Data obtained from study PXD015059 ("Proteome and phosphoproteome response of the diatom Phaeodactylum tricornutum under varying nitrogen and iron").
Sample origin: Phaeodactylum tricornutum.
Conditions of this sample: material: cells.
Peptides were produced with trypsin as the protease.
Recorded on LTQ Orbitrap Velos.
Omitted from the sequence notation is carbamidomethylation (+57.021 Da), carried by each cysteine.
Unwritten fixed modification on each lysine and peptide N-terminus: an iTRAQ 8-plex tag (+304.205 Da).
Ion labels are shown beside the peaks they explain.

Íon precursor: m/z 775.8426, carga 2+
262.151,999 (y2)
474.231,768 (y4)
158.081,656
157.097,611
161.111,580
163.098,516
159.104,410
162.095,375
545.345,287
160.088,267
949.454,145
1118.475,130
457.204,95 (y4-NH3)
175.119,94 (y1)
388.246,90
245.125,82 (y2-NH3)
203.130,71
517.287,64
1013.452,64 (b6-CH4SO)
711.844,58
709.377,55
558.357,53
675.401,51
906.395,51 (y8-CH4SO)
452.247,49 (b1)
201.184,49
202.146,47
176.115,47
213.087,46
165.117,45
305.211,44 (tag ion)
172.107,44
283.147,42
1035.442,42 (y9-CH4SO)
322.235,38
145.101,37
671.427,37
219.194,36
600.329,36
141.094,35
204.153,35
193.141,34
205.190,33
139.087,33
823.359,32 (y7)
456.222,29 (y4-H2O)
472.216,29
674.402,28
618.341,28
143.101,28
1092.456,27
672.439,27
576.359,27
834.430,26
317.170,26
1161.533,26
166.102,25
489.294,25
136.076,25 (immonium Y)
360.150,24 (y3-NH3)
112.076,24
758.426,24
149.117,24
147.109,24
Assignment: M[Oxidation]EM[Oxidation]YADPDSR
Confidence: very strong, 99%
Calculated monoisotopic mass: 1549.6695 Da
Error: +0.7 ppm
Matched intensity: 30%
Bonds covered: 5 of 9
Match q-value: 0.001
Protein match: Acetyl-coa carboxylase (ACC1, B7G7S4)
Protein's organism: Phaeodactylum tricornutum
Observed mass: 1549.671 Da